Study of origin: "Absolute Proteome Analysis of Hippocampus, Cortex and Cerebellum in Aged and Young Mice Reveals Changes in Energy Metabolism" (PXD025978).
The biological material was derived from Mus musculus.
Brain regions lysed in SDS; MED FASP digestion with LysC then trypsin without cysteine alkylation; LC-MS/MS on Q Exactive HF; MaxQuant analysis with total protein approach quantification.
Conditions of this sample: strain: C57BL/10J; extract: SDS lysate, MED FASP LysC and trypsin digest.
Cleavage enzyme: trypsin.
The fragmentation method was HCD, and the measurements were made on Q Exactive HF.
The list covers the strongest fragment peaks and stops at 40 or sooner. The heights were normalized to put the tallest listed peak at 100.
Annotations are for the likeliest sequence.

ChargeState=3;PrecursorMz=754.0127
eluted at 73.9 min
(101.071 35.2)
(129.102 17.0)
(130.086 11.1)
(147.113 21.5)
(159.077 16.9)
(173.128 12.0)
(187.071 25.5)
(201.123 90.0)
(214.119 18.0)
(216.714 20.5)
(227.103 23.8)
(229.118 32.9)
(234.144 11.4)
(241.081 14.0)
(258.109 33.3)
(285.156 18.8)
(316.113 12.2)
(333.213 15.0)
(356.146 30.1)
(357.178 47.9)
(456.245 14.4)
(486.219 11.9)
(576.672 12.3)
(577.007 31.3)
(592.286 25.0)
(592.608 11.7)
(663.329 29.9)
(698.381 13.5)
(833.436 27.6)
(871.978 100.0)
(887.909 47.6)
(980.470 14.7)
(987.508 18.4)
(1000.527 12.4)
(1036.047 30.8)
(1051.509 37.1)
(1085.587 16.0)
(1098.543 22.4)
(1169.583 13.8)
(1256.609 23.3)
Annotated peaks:
| m/z | ion |
|---|---|
| 201.123 | a2 |
| 357.178 | b3 |
| 887.909 | y16 2+ |
| 101.071 | immonium Q |
| 229.118 | b2 |
| 356.146 | int(EPE) |
| 1256.609 | y12 |
| 1098.543 | y10 |
| 147.113 | y1 |
| 129.102 | y1-H2O |
| 333.213 | y3 |
| 1169.583 | y11 |
| 698.381 | y6 |
| 486.219 | b4 |
| 130.086 | y1-NH3 |
Sequence: DLQEPEEYSAGDLDHDLSVK
Estimated probability: 0.90
Next best: none close
PTMs: none; Elemental formula: C96H146N24O39; Monoisotopic mass: 2259.0179 Da; Matched intensity: 42%; Bond coverage: 9 of 19; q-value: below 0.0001; Species: Mus musculus; Order not shown by the fragments: D1-L2, P5-Y8, G11-D14, H15-L17, S18-V19
Probable second peptide in the scan: ADIGVAM(ox)GIAGSDVSK [z=2] - b2 187.071, y2 234.144, b5 456.245, y7 663.329, y9 833.436, y10 980.470, y11 1051.509